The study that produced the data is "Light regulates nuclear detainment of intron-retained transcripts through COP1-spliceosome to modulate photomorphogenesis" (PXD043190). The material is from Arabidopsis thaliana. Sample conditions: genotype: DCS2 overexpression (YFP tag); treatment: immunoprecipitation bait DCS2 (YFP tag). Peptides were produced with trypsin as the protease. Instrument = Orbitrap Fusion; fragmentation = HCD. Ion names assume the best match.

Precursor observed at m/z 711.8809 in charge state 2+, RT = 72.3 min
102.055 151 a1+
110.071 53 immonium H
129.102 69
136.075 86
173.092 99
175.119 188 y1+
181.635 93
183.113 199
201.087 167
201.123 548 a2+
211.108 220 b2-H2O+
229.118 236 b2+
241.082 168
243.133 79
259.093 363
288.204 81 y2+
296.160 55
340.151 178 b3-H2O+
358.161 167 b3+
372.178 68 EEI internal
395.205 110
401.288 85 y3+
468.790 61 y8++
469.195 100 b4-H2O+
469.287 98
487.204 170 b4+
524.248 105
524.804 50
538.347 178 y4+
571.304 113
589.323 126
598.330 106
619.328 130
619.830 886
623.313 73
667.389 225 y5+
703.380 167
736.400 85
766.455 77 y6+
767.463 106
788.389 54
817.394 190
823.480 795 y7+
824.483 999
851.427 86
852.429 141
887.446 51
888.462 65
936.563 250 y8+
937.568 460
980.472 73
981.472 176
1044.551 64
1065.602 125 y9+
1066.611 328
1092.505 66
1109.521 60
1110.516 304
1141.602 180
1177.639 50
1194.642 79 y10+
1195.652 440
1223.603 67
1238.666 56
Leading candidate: EVEEIGVEHLLR (0.99)
Molecular formula: C62H103N17O21; Error: -2.9 ppm; Bond coverage: 10 of 11; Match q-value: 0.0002; Observed mass: 1421.747 Da; Peptide ends: one end was not made by the enzyme; Order not shown by the fragments: E1-V2